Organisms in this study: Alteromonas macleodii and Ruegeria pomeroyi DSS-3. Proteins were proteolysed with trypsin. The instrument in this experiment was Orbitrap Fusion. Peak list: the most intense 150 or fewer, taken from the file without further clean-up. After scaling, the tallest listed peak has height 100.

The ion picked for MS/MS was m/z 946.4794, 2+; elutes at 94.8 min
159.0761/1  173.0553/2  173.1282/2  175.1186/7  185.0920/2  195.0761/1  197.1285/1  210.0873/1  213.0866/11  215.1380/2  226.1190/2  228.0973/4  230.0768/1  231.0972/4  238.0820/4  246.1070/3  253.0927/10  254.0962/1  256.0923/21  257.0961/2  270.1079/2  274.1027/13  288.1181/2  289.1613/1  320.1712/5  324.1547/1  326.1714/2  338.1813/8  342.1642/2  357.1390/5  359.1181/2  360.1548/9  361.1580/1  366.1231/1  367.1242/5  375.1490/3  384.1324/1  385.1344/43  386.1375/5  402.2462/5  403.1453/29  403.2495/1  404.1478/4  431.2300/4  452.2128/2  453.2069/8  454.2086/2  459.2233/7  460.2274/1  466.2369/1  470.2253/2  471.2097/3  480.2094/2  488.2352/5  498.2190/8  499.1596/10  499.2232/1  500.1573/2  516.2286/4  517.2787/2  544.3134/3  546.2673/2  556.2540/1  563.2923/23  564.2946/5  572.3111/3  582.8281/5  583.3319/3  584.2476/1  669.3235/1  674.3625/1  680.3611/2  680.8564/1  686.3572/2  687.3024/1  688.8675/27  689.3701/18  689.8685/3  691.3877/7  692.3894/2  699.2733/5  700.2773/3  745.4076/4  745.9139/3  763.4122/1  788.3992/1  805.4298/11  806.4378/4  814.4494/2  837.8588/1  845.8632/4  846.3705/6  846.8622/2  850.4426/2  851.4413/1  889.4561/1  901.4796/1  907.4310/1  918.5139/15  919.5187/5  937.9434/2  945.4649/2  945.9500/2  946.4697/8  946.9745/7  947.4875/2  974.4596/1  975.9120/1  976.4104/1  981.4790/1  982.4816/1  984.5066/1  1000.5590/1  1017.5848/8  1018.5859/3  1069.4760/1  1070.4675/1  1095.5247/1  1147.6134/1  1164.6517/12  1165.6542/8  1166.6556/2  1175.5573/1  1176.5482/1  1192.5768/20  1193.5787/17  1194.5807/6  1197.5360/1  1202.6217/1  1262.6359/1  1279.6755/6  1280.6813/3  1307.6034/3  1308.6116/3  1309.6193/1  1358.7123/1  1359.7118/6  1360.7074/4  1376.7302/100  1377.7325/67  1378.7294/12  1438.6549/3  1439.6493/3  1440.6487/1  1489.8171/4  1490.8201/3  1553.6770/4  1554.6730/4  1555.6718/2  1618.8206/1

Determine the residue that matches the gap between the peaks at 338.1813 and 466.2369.
The two peaks differ by 128.0556; this matches glutamine (Q), residue mass 128.0586.

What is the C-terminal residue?
Arginine, symbol R.

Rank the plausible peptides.
DGTEIPDFVLNKPQYR, 0.99

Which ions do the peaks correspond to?
159.08 int(GT); 173.06 b2; 175.12 y1; 185.09 int(PD-CO); 213.09 int(PD); 226.12 int(PQ); 231.10 int(TE); 246.11 a3; 256.09 b3-H2O; 257.10 b3-H2O 13C; 270.11 int(GTE-H2O); 274.10 b3; 288.12 int(GTE); 320.17 y2-H2O; 326.17 int(IPD); 338.18 y2; 360.15 int(PDF); 361.16 int(PDF) 13C; 375.15 a4; 385.13 b4-H2O; 386.14 b4-H2O 13C; 403.15 b4; 404.15 b4 13C; 459.22 int(PDFV); 460.23 int(PDFV) 13C; 466.24 y3; 488.24 a5; 498.22 b5-H2O; 499.22 b5-H2O 13C; 516.23 b5; 517.28 int(KPQY); 546.27 y4-NH3; 563.29 y4; 564.29 y4 13C; 572.31 int(PDFVL); 582.83 y9^2+; 583.33 y9^2+ 13C; 674.36 y5-NH3; 680.36 y11-NH3^2+; 680.86 y11-NH3^2+ 13C; 688.87 y11^2+; 689.37 y11^2+ 13C; 689.87 y11^2+ 13C2; 691.39 y5; 692.39 y5 13C; 745.41 y12^2+; 745.91 y12^2+ 13C; 788.40 y6-NH3; 805.43 y6; 806.44 y6 13C; 901.48 y7-NH3; 918.51 y7; 919.52 y7 13C; 1000.56 y8-NH3; 1017.58 y8; 1018.59 y8 13C; 1147.61 y9-NH3; 1164.65 y9; 1165.65 y9 13C; 1166.66 y9 13C2; 1279.68 y10; 1280.68 y10 13C; 1358.71 y11-H2O; 1359.71 y11-NH3; 1360.71 y11-NH3 13C; 1376.73 y11; 1377.73 y11 13C; 1378.73 y11 13C2; 1489.82 y12; 1490.82 y12 13C
Probable second peptide in the scan: SIHDMDPNMSFVDLNR, 2+, precursor 945.93. Ions: 289.16 y2; 402.25 y3; 453.21 b4; 584.25 b5; 699.27 b6; 763.41 y6; 850.44 y7; 981.48 y8; 1095.52 y9; 1192.58 y10; 1307.60 y11; 1553.68 y13